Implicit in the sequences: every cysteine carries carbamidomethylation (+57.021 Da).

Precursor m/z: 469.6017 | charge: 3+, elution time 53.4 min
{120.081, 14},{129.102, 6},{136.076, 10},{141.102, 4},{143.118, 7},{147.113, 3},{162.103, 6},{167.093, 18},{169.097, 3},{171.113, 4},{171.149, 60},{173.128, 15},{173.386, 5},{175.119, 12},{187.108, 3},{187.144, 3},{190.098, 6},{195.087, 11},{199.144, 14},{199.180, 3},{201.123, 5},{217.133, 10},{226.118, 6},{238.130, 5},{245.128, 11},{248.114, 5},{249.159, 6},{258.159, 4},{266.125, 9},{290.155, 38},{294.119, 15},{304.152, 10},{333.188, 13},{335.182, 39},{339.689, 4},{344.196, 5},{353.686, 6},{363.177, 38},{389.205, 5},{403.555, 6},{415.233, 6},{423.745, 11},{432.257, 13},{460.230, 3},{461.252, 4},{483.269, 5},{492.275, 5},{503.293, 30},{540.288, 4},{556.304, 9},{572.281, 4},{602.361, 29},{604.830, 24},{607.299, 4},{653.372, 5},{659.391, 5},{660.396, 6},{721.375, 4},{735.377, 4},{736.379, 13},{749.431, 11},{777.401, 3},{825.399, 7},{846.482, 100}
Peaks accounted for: y1 +R = 175.12; y3 +AS = 333.19; y4 +V = 432.26; y5 +A = 503.29; y6 +V = 602.36; y7 +F = 749.43; y8 +P = 846.48; y8 2+ = 423.75; y9 2+ +H = 492.28; y11 2+ +AG = 556.30; y12 2+ +P = 604.83; y12 3+ = 403.56; b2 +VV = 199.14; y4-NH3 = 415.23; y9-H2O 2+ = 483.27; a2 = 171.15; int PA-CO = 141.10; int VA-CO = 143.12; int GH-CO = 167.09; int PA = 169.10; int VA = 171.11; int GH = 195.09; int PF-CO = 217.13; int PAG = 226.12; int PF = 245.13; int AGH = 266.13; int PFV = 344.20; int PAGH = 363.18; int PAGHP = 460.23; int PAGHPF = 607.30; imm(F) = 120.08
Ranking:
1) VVPAGHPFVAVASR, probability 99%
Cleavages seen: 10 of 13; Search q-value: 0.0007; Order taken from the database: A4-G5, A12-S13

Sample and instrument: Experimental condition: organism: human gut microbiota; material: fecal microbes (stool). The peptides result from digestion with trypsin. Measured on Orbitrap Fusion (HCD).